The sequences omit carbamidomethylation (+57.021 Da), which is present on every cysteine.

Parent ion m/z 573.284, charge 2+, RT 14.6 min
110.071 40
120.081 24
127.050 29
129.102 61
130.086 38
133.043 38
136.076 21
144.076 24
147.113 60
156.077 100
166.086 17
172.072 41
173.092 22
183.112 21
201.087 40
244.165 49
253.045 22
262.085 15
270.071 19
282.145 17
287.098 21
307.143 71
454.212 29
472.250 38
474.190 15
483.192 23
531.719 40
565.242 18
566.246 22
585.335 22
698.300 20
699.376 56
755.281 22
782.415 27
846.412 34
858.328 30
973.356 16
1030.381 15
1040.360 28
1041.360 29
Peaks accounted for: y1 +K (147.113) | y2 +P (244.165) | y4 +NN (472.250) | y5 +I (585.335) | y6 +N (699.376) | y7 +M(+15.99) (846.412) | b2 +EA (201.087) | y1-H2O (129.102) | y1-NH3 (130.086) | y7-CH4SO (782.415) | b3-H2O (282.145) | a2 (173.092)
Hits:
  EAVM(+15.99)NINNPK - almost certain, 99%
Modifications: oxidation on M4
Formula: C47H80N14O17S
Calculated monoisotopic mass: 1144.5547 Da
Cleavages seen: 7 of 9
Source protein: Vitamin K-dependent protein S (pros1.L, A0A8J0UCB6)
Protein positions: 449-458
Organism: Xenopus laevis
Precursor neutral mass: 1144.553 Da
Order taken from the database: E1-A2

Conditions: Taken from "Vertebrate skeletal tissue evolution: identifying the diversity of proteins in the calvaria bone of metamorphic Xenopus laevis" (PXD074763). The sample material stems from Xenopus laevis. Experimental condition: material: calvaria bone (frontoparietal); time: stage NF60 (metamorphic tadpole). The digestion used trypsin. Fragment spectra were generated by HCD and measured on Q Exactive HF-X.